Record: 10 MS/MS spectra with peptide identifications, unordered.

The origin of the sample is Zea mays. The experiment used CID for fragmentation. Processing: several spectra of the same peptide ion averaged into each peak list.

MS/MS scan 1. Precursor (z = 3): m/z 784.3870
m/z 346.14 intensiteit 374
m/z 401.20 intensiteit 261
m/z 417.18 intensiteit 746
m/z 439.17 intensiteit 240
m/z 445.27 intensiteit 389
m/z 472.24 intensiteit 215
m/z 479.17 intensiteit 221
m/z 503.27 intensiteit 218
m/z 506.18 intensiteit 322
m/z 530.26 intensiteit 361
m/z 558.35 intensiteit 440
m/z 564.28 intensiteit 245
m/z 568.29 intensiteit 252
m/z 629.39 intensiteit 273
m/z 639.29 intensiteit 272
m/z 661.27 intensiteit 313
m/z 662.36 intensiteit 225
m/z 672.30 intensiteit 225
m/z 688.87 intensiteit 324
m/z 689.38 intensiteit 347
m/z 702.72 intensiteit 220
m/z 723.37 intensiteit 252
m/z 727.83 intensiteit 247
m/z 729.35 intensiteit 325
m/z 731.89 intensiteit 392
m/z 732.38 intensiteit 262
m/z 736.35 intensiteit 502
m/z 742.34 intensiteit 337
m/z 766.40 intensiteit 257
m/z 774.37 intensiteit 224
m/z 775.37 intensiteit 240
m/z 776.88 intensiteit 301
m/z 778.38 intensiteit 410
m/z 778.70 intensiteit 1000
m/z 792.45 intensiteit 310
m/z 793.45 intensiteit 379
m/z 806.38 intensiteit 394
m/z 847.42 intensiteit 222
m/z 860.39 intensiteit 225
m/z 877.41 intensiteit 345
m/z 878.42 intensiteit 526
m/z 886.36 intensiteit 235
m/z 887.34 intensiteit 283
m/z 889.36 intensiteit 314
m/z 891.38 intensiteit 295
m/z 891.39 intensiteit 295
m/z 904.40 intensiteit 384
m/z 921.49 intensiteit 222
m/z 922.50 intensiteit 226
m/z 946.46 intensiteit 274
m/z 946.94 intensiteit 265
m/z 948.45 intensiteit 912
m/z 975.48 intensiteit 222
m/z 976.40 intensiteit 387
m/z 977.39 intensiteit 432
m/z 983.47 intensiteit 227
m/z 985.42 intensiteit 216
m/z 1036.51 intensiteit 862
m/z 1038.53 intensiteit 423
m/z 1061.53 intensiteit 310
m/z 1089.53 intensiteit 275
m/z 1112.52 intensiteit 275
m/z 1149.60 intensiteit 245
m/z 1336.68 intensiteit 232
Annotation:
ion	m/z
y5	661.27
y7 +PM	889.36
y8 +S	976.40
y16++	946.46
b13++	731.89
b13-NH3++	723.37
precursor-H2O+++	778.38
precursor-NH3+++	778.70
b13++ 13C	732.38
y16++ 13C	946.94
y8 13C	977.39
Potential peptides:
  KPYAPPLWATHLSPMPC(cam)HTF, fairly confident, 90%
Modifications: carbamidomethylation on C17
Residues whose order the peaks leave open: K1-A4, P5-L12, P14-M15, P16-F20

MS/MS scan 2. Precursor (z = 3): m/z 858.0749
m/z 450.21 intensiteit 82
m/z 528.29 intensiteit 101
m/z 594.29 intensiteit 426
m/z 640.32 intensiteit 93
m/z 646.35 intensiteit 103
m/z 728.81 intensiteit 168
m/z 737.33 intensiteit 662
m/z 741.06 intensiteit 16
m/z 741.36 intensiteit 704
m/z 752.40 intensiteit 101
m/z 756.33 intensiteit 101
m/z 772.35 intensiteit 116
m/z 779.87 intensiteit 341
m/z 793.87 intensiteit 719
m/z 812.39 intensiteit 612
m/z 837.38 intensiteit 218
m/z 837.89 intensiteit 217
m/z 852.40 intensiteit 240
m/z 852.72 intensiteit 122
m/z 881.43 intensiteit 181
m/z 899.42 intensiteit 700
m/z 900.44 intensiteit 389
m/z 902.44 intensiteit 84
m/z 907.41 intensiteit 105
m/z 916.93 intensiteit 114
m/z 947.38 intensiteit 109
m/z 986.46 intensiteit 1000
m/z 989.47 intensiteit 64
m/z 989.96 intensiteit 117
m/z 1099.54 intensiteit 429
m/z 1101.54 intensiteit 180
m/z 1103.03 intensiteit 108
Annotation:
ion	m/z
y5	594.29
y6 +F	741.36
y7 +A	812.39
y8 +S	899.42
y8++	450.21
y9 +S	986.46
y10 +L	1099.54
b6	752.40
b7 +E	881.43
b9 +YG	1101.54
b12++ +DQE	737.33
b13++ +L	793.87
b14++ +S	837.38
b17++ +SAF	989.96
y14-NH3++	756.33
b12-NH3++	728.81
b16-H2O++	907.41
precursor-NH3+++	852.40
b14++ 13C	837.89
precursor-NH3+++ 13C	852.72
y8 13C	900.44
Potential peptides:
  IYHIPQEYGDQELSSAFQSFGR, fairly confident, 90%
Modifications: none
Residues whose order the peaks leave open: I1-Q6, Y8-G9, D10-E12, Q18-R22

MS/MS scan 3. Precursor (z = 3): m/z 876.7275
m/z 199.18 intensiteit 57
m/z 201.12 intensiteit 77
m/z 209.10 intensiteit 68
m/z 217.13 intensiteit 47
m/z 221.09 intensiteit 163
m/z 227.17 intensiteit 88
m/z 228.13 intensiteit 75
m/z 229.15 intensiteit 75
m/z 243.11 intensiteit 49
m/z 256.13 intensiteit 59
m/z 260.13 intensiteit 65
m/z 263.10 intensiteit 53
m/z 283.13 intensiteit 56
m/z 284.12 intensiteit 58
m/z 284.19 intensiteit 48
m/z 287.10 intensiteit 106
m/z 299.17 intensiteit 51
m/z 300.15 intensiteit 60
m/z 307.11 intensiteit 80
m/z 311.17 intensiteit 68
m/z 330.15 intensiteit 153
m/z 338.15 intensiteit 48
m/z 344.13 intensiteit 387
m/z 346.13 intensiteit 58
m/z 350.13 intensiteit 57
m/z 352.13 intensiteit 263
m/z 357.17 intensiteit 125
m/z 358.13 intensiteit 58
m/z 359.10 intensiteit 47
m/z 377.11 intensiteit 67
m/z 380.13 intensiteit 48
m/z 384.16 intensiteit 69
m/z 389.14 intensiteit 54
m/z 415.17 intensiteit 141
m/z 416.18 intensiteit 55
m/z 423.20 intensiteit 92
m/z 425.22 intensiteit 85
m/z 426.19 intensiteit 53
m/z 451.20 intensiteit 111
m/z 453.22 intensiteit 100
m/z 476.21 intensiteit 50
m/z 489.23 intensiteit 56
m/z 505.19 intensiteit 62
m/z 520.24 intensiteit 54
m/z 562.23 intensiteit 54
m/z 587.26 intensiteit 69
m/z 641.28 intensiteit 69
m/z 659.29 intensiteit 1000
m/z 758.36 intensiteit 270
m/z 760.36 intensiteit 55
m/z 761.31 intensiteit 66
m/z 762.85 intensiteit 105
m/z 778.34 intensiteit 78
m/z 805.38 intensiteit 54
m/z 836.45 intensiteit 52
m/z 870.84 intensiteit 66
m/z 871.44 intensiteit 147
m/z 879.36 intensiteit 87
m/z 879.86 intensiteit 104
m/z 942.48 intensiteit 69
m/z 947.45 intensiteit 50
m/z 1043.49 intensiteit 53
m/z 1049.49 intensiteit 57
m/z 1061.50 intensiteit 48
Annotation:
ion	m/z
y3 +HGM	344.13
y4 +A	415.17
y5 +F	562.23
y6 +P	659.29
y6++	330.15
y7 +V	758.36
y8 +L	871.44
y9 +A	942.48
b2 +GY	221.09
b3 +M	352.13
b4 +V	451.20
b8	778.34
b8-NH3	761.31
a4	423.20
VT internal	201.12
AH internal	209.10
GNA internal	243.11
FD internal	263.10
ALV internal	284.19
DGN internal	287.10
NAL internal	299.17
DGNA internal	358.13
PFAH internal	453.22
y4 13C	416.18
Potential peptides:
  GYMVGNGVC(cam)DVTFDGNALVPFAHGM, fairly confident, 90%
Modifications: carbamidomethylation on C9
Residues whose order the peaks leave open: G1-Y2, G5-V8, C9-N16, H23-M25

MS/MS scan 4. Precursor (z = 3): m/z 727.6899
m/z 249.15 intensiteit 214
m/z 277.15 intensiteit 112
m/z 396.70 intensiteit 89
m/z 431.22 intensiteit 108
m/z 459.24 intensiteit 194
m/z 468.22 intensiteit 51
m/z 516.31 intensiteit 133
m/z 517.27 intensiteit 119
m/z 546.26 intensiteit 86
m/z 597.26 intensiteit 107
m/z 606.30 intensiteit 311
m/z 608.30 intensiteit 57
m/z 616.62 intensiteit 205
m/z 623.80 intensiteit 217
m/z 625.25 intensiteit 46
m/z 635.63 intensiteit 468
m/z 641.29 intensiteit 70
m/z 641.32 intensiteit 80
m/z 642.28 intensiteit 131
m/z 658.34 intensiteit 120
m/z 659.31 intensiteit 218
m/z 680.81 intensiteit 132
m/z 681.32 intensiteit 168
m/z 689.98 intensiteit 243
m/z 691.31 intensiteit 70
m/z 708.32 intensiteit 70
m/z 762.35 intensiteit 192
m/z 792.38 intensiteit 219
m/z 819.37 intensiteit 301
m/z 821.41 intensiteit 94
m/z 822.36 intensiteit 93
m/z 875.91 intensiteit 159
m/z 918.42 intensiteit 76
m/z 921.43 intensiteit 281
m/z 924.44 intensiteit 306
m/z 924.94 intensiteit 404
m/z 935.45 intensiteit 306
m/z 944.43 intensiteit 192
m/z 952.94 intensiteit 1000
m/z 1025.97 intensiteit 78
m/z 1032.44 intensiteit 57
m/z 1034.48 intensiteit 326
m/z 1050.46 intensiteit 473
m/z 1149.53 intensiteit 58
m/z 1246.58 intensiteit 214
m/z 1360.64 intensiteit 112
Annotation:
ion	m/z
y3 +FHR	459.24
y4 +F	606.30
y5 +W	792.38
y5++	396.70
y6 +E	921.43
y7 +E	1050.46
y8 +V	1149.53
y9 +P	1246.58
y9++	623.80
y10 +N	1360.64
y10++	680.81
y11++ +Y	762.35
y12++ +N	819.37
y13++ +L	875.91
y14++ +P	924.44
y14+++	616.62
y15++ +G	952.94
y15+++	635.63
y16++ +Y	1034.48
y16+++	689.98
b2 +IY	277.15
b4 +GP	431.22
b6 +LN	658.34
b7 +Y	821.41
b8 +N	935.45
y7-H2O	1032.44
y15-NH3++	944.43
y16-NH3++	1025.97
b6-NH3	641.32
b8-NH3	918.42
a2	249.15
PVEEW internal	641.29
y10++ 13C	681.32
y14++ 13C	924.94
Potential peptides:
  IYGPLNYNPVEEWFFHR, confident, 99%
Modifications: none
Residues whose order the peaks leave open: F15-R17

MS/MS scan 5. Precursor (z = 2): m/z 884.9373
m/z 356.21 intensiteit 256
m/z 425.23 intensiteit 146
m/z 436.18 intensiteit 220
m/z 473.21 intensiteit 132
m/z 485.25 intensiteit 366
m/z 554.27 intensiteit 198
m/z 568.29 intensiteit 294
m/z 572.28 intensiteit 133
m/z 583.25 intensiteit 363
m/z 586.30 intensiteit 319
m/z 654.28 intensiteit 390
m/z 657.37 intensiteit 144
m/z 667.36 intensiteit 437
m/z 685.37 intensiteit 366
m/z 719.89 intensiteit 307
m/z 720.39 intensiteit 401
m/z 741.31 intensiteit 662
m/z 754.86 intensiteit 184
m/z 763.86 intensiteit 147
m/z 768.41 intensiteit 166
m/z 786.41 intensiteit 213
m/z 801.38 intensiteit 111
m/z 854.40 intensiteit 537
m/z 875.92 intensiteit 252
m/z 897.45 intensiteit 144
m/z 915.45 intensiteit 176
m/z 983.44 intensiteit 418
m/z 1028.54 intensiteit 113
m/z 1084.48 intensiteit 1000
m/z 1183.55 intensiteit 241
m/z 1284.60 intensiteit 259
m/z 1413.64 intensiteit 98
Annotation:
ion	m/z
y3 +C(cam)EK	436.18
y4 +F	583.25
y5 +A	654.28
y6 +S	741.31
y7 +L	854.40
y8 +E	983.44
y9 +T	1084.48
y10 +V	1183.55
y11 +T	1284.60
y12 +E	1413.64
y13++ +L	763.86
b3 +IEL	356.21
b4 +E	485.25
b5 +T	586.30
b6 +V	685.37
b7 +T	786.41
b8 +E	915.45
b9 +L	1028.54
y13-H2O++	754.86
b5-H2O	568.29
b6-H2O	667.36
b7-H2O	768.41
b8-H2O	897.45
a6	657.37
precursor-H2O++	875.92
ELET internal	473.21
Potential peptides:
  IELETVTELSAFC(cam)EK, confident, 99%
Modifications: carbamidomethylation on C13
Residues whose order the peaks leave open: I1-E2, C13-K15

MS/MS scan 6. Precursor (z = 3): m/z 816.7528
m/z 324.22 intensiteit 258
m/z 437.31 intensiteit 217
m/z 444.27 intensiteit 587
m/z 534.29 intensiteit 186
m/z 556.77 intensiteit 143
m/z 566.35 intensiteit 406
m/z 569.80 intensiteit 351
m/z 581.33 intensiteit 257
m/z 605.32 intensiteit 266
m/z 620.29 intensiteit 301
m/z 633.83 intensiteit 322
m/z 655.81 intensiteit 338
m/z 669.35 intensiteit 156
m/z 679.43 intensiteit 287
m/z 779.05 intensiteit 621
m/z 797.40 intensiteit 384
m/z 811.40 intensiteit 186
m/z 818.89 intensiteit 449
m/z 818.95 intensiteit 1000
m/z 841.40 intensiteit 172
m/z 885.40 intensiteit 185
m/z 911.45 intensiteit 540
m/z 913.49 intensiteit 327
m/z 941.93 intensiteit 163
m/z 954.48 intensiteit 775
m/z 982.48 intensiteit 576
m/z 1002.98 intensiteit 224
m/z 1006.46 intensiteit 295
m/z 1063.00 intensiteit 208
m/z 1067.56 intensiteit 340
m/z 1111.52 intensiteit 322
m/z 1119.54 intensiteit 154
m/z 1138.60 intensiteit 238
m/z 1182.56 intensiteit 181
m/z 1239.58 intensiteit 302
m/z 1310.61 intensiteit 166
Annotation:
ion	m/z
y4	444.27
y5 +H	581.33
y7 +SE	797.40
y8 +N	911.45
y9 +A	982.48
y10 +E	1111.52
y11 +A	1182.56
y12 +G	1239.58
y12++	620.29
y13 +A	1310.61
y13++	655.81
y17++	885.40
y18++ +L	941.93
y19++ +E	1006.46
y20++ +L	1063.00
y21++ +L	1119.54
y22+++ +P	779.05
b3 +IPL	324.22
b4 +L	437.31
b5 +E	566.35
b6 +L	679.43
b8 +C(cam)D	954.48
b9 +L	1067.56
b10 +A	1138.60
b19++	1002.98
Potential peptides:
  IPLLELC(cam)DLAAGAEANSEHPLSK, fairly confident, 90%
  PILLELC(cam)DLAAGAEANSEHPLSK, doubtful, 5%
The peaks leave doubt about the order of one residue pair.
Modifications: carbamidomethylation on C7
Residues whose order the peaks leave open: C7-D8, S17-E18, P20-K23

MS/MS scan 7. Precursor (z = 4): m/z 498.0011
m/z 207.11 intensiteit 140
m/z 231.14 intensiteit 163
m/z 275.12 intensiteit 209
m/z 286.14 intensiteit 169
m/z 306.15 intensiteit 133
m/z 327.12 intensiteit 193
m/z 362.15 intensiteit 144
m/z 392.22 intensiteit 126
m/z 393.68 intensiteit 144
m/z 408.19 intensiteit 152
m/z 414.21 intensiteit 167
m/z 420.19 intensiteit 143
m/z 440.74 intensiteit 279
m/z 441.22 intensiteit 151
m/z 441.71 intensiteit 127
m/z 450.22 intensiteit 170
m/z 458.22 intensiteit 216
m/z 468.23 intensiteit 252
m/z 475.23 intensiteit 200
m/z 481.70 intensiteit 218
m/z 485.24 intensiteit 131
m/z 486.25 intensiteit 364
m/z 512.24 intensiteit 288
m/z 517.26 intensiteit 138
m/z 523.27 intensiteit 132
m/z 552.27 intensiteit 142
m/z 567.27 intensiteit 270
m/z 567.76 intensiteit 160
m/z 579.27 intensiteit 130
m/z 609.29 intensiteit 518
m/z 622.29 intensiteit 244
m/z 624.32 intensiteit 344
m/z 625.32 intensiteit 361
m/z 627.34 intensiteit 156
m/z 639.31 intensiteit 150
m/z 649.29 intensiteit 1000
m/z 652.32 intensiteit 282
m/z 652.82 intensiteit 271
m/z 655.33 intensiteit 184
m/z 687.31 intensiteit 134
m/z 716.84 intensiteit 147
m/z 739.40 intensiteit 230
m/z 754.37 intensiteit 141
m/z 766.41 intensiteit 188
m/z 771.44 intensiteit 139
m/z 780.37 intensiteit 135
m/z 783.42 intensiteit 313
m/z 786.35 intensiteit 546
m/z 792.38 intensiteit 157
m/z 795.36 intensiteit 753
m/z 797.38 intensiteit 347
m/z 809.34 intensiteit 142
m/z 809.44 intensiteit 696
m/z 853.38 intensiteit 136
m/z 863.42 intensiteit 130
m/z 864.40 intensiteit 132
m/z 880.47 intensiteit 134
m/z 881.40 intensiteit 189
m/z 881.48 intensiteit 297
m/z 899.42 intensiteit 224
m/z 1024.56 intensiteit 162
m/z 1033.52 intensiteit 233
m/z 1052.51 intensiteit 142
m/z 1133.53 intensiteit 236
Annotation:
ion	m/z
y5	512.24
y6 +H	649.29
y7 +H	786.35
y7++	393.68
y8 +L	899.42
y8++	450.22
y10 +AY	1133.53
y10++	567.27
y12++ +GI	652.32
y13++ +E	716.84
y16++ +DSA	853.38
b5	486.25
y8-H2O++	441.22
b5-H2O	468.23
AVD internal	286.14
HHS internal	362.15
YLH internal	414.21
LHHS internal	475.23
AYLH internal	485.24
y10++ 13C	567.76
y12++ 13C	652.82
Potential peptides:
  IAVDSAEGIAYLHHSATPH, confident, 99%
Modifications: none
Residues whose order the peaks leave open: I1-V3, D4-S5, G8-I9, A10-Y11, S15-H19

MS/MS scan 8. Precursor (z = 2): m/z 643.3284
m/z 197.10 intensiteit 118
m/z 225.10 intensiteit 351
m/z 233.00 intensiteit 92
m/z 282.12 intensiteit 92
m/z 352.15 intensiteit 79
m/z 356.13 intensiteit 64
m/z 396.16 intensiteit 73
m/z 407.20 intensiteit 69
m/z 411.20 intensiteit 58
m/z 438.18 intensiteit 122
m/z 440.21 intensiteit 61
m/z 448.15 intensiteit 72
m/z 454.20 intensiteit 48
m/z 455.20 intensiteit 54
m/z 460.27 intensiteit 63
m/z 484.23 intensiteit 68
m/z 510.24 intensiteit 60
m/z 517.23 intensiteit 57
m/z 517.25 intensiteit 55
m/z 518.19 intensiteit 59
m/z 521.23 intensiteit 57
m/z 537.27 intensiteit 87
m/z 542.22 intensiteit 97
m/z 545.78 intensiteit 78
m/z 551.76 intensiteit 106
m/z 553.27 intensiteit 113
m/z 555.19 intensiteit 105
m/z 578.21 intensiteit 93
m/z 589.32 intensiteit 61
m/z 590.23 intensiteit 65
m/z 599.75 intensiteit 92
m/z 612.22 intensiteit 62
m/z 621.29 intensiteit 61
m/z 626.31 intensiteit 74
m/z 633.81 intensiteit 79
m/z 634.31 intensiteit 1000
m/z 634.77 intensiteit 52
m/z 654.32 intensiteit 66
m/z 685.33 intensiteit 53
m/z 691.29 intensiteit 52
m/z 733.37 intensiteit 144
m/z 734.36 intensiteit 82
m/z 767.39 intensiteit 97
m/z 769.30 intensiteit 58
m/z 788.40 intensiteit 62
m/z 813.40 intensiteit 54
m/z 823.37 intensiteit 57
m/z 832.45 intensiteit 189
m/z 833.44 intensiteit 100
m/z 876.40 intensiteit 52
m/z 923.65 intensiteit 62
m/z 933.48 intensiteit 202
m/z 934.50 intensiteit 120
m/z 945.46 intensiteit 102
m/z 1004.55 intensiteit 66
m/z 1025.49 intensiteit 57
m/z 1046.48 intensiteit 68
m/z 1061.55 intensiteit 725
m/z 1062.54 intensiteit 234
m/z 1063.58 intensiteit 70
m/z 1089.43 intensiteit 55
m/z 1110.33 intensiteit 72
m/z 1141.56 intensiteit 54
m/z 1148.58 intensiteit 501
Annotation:
ion	m/z
y6	733.37
y7 +V	832.45
y8 +T	933.48
y9 +A	1004.55
y10 +G	1061.55
y11 +S	1148.58
b2 +HS	225.10
b3 +G	282.12
b5 +AT	454.20
b6 +V	553.27
b7 +T	654.32
b8 +I	767.39
a2	197.10
a7	626.31
precursor-H2O++	634.31
y6 13C	734.36
y7 13C	833.44
y8 13C	934.50
y10 13C	1062.54
Potential peptides:
  HSGATVTIQESR, confident, 99%
Modifications: none
Residues whose order the peaks leave open: Q9-R12

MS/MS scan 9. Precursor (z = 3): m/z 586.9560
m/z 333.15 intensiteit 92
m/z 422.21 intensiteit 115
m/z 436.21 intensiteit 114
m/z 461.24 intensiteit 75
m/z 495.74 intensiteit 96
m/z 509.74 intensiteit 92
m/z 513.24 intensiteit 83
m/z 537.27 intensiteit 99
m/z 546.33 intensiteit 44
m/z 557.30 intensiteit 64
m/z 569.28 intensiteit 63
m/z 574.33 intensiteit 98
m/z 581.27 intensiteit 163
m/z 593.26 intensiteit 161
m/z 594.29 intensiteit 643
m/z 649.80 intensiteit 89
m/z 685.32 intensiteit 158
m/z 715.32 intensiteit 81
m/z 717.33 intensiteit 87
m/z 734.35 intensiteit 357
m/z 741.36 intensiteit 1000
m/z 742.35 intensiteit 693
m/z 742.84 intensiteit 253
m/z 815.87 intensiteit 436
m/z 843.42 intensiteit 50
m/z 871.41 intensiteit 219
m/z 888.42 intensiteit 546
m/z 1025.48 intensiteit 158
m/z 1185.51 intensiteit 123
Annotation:
ion	m/z
y4	537.27
y5 +G	594.29
y6 +F	741.36
y7 +F	888.42
y8 +H	1025.48
y8++	513.24
y9 +C(cam)	1185.51
y9++	593.26
y10++ +I	649.80
y11++ +A	685.32
y13++ +FN	815.87
b4	461.24
b5 +I	574.33
b6 +C(cam)	734.35
b7 +H	871.41
b7++	436.21
b8++ +F	509.74
b5-NH3	557.30
b6-NH3	717.33
a5	546.33
a7	843.42
precursor-NH3+++	581.27
FNA internal	333.15
y6 13C	742.35
Potential peptides:
  KFNAIC(cam)HFFGYQAR, confident, 99%
Modifications: carbamidomethylation on C6
Residues whose order the peaks leave open: F2-N3, Y11-R14

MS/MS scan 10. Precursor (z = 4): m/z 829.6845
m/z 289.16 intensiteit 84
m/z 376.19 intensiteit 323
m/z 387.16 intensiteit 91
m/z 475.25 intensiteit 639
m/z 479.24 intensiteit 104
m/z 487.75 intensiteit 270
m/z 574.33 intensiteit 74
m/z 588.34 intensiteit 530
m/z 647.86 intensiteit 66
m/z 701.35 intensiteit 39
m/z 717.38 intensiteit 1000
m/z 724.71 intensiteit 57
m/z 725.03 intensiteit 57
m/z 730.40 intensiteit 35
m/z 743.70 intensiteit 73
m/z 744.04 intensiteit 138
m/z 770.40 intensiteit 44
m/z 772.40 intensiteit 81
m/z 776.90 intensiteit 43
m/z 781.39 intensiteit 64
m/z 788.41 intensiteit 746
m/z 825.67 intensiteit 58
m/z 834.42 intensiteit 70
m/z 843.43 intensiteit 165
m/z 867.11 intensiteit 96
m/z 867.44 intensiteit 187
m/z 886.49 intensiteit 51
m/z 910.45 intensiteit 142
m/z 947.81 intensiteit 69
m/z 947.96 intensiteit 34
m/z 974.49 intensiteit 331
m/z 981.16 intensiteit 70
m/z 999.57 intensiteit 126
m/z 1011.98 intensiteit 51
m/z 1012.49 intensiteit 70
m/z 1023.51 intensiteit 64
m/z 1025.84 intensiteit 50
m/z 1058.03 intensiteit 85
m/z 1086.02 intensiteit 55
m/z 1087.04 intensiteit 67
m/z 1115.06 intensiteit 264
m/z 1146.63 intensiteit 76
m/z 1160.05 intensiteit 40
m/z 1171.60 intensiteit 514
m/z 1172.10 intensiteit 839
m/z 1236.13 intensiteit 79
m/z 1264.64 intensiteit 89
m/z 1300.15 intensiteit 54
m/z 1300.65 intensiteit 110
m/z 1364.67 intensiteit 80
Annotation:
ion	m/z
y2 +NR	289.16
y3 +S	376.19
y4 +V	475.25
y5 +L	588.34
y6 +E	717.38
y7 +A	788.41
y8 +W	974.49
y8++	487.75
y19++	1011.98
b8	886.49
b9 +I	999.57
b10 +F	1146.63
b19++	1058.03
b20+++ +G	724.71
b21++ +G	1115.06
b21+++	743.70
b22++ +I	1171.60
b22+++	781.39
b23++ +W	1264.64
b23+++	843.43
b24++ +A	1300.15
b24+++	867.11
b25++ +E	1364.67
b26+++ +L	947.81
y7-H2O	770.40
y8-NH3++	479.24
WAE internal	387.16
b21+++ 13C	744.04
b24+++ 13C	867.44
y19++ 13C	1012.49
b22++ 13C	1172.10
b24++ 13C	1300.65
Potential peptides:
  KIPETLFGIFFEEINHAGAGGIWAELVSNR, fairly confident, 90%
Modifications: none
Residues whose order the peaks leave open: K1-G8, E12-A19, N29-R30